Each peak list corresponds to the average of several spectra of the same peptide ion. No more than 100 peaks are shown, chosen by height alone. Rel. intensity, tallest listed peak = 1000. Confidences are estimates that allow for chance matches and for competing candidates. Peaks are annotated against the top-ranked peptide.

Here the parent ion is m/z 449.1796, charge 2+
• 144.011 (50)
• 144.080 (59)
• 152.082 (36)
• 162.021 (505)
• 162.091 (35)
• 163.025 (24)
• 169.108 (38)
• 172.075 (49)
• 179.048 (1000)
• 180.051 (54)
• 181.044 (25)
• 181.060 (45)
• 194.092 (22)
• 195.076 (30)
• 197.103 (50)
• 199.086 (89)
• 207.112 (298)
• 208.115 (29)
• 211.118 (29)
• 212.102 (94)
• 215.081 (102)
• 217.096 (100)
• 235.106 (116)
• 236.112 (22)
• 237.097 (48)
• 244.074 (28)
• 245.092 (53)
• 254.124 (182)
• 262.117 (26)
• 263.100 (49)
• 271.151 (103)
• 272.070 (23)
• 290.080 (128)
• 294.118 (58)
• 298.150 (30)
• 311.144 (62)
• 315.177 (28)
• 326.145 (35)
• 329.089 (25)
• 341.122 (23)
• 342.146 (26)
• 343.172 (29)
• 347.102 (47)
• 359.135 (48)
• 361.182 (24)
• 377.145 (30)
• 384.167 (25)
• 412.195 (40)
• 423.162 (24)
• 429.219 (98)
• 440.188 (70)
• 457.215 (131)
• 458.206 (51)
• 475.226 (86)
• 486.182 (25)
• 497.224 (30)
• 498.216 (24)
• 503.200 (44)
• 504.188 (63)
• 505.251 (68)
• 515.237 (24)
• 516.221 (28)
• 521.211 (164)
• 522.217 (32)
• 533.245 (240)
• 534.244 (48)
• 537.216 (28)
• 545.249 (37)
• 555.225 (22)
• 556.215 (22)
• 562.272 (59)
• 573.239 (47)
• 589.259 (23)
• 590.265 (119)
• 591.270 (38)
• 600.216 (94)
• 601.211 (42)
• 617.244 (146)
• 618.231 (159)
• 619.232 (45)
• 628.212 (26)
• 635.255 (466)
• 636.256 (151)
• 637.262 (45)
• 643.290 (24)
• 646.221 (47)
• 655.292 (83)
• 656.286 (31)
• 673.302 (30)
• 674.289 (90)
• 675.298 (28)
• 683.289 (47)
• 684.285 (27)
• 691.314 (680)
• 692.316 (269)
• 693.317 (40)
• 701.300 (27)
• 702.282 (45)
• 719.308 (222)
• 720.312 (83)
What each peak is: y1 +C(cam) at 179.048 | y4 +RGE at 521.211 | y5 +N at 635.255 | b2 +S(fo)F at 263.100 | b3 +N at 377.145 | b4 +R at 533.245 | b5 +G at 590.265 | b6 +E at 719.308 | y2-18 at 290.080 | y3-18 at 347.102 | y4-18 at 503.200 | y4-17 at 504.188 | y5-18 at 617.244 | y5-17 at 618.231 | b2-18 at 245.092 | b3-18 at 359.135 | b4-18 at 515.237 | b4-17 at 516.221 | b5-17 at 573.239 | b6-18 at 701.300 | b6-17 at 702.282 | a2 at 235.106 | a4 at 505.251 | a5 at 562.272 | a6 at 691.314 | int FN at 262.117 | int NR at 271.151 | int RGE at 343.172 | int NRGE at 457.215 | y1 iso1 at 180.051 | a2 iso1 at 236.112 | y4 iso1 at 522.217 | b4 iso1 at 534.244 | b5 iso1 at 591.270 | y5-17 iso1 at 619.232 | y5 iso1 at 636.256 | y5 iso2 at 637.262 | a6 iso1 at 692.316 | a6 iso2 at 693.317 | b6 iso1 at 720.312
Possible peptides: {"S(fo)FNRGEC(cam)": 0.80, "(fo)-SFNRGEC(cam)": 0.15}
The doubt is over which residue is modified.

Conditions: Fragmentation method: HCD.